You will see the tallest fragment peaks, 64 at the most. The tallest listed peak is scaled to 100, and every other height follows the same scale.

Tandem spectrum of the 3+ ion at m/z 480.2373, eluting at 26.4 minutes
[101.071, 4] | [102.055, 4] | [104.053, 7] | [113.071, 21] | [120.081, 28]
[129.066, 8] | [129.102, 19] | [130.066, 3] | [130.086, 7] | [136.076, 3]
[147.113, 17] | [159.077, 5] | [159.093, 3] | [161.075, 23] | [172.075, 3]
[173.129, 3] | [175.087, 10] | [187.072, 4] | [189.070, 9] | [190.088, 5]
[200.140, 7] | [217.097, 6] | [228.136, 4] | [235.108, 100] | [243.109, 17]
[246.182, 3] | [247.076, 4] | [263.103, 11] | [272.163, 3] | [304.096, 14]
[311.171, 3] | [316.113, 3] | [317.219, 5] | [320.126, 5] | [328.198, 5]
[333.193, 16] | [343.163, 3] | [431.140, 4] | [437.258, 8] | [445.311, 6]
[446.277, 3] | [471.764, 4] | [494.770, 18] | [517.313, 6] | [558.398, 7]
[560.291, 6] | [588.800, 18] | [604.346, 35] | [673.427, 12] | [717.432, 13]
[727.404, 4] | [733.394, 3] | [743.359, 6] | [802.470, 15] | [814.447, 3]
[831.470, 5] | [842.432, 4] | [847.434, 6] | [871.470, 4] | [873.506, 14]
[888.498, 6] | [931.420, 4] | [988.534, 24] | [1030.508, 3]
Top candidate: DFGMDAEDLKAVK
Match confidence: 0.99
Modified residues: none; Elemental formula: C62H99N15O22S; Precursor mass error: +6.3 ppm; Intensity explained: 64%; Bonds covered: 11 of 12; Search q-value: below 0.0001; Protein's organism: Methanococcus maripaludis; Observed mass: 1437.690 Da; Residues the ladder does not order: D1-F2
Peak assignments: 102.055: imm(E); 104.053: imm(M); 120.081: imm(F); 129.102: y1-H2O; 130.086: y1-NH3; 147.113: y1; 159.077: int(DA-CO); 161.075: int(GM-CO); 187.072: int(DA); 189.070: int(GM); 200.140: int(KA); 235.108: a2; 246.182: y2; 247.076: int(MD); 263.103: b2; 304.096: int(GMD); 316.113: int(DAE); 317.219: y3; 320.126: b3; 431.140: int(DAED); 437.258: y8 2+; 445.311: y4; 494.770: y9 2+; 558.398: y5; 560.291: y10 2+; 588.800: y11 2+; 673.427: y6; 802.470: y7; 873.506: y8; 988.534: y9

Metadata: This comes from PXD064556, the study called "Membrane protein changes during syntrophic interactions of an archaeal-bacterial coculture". Species listed for the study: Nitratidesulfovibrio vulgaris str. Hildenborough and Methanococcus maripaludis S2. Conditions of this sample: treatment: monoculture; material: whole cells; medium: CCMA medium, anaerobic, 37 °C; time: stationary phase. Protein cleavage by trypsin. These are HCD spectra acquired on Orbitrap Exploris 480.